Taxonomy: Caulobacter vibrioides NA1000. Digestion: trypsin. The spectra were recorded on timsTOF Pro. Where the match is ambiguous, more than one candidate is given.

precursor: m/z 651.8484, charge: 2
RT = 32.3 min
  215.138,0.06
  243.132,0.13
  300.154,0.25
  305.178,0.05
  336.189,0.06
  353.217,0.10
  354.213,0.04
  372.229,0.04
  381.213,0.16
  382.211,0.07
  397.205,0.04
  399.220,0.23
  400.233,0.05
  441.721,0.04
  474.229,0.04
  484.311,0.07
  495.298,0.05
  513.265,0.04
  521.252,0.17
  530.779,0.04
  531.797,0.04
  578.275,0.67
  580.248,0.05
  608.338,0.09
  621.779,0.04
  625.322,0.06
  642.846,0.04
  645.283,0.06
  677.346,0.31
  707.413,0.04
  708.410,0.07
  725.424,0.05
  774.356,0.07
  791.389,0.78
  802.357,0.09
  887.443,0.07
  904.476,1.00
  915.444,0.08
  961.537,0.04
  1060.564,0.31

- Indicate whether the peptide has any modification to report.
  No modification to report.

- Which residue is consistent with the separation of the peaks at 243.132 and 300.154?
  For a gap of 57.022, the match is glycine (G), with residue mass 57.021.

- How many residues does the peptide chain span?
  Residue count: 13.

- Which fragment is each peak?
  215.138 → a2
243.132 → b2
300.154 → b3
305.178 → y3
381.213 → b4-H2O
399.220 → b4
521.252 → y5
530.779 → y11^2
578.275 → y6
608.338 → b6-H2O
642.846 → p-H2O^2
677.346 → y7
707.413 → b7-H2O
725.424 → b7
774.356 → y8-NH3
791.389 → y8
887.443 → y9-NH3
904.476 → y9
1060.564 → y11

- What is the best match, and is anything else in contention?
    ELGVINVGDTTGK [high]

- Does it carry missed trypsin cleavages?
  No missed sites.

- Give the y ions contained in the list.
  y3, y5, y6, y7, y8, y9 and y11.

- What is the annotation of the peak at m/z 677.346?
  Peak m/z 677.346 -> y7: the last 7 residues (VGDTTGK), charge 1+.